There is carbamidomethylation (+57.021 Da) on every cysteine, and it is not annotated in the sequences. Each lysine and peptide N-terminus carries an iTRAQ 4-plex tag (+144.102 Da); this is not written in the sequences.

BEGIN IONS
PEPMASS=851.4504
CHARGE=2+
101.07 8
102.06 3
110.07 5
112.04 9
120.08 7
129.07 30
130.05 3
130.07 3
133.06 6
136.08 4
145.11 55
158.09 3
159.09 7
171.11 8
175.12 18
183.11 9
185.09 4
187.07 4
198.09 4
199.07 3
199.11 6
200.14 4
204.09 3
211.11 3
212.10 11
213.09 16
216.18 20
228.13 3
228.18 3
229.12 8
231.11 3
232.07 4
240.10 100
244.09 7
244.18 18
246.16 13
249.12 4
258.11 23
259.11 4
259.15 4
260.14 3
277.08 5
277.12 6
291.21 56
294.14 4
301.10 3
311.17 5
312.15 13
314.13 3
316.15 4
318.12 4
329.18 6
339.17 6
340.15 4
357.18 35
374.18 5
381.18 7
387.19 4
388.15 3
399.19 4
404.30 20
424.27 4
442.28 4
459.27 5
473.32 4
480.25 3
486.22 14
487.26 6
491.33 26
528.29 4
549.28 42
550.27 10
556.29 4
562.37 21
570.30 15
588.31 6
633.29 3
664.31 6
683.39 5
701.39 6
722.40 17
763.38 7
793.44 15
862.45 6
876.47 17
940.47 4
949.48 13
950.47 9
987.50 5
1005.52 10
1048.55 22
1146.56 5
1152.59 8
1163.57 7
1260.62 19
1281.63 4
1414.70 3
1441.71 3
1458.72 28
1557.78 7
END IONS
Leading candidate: VPTPN[+0.9840]VSVVDLTCR, almost certain, 99%
PTMs: deamidation on N5; Elemental formula: C70[13C]3H124N19[15N]O24S; Calculated monoisotopic mass: 1700.8889 Da; Bonds covered: 10 of 13; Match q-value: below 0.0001; Precursor neutral mass: 1700.886 Da; Order not shown by the fragments: P2-T3, L11-C13
Peak labels: 145.11 -> intact tag, 158.09 -> y1-NH3, 175.12 -> y1, 216.18 -> a1, 244.18 -> b1, 312.15 -> internal PN[+0.9840]V, 314.13 -> internal TPN[+0.9840], 318.12 -> y2-NH3, 399.19 -> internal PN[+0.9840]VS, 424.27 -> b3-H2O, 442.28 -> b3, 549.28 -> y4, 664.31 -> y5, 763.38 -> y6, 862.45 -> y7, 949.48 -> y8, 1048.55 -> y9, 1163.57 -> y10, 1260.62 -> y11, 1458.72 -> y13

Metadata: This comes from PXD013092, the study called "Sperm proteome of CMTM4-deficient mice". The sample was sourced from Mus musculus. Sample conditions: material: sperm; itraq mix: Cmtm4 knockout and wild type. Enzymatic digestion was performed using trypsin. Analysis was carried out on Q Exactive.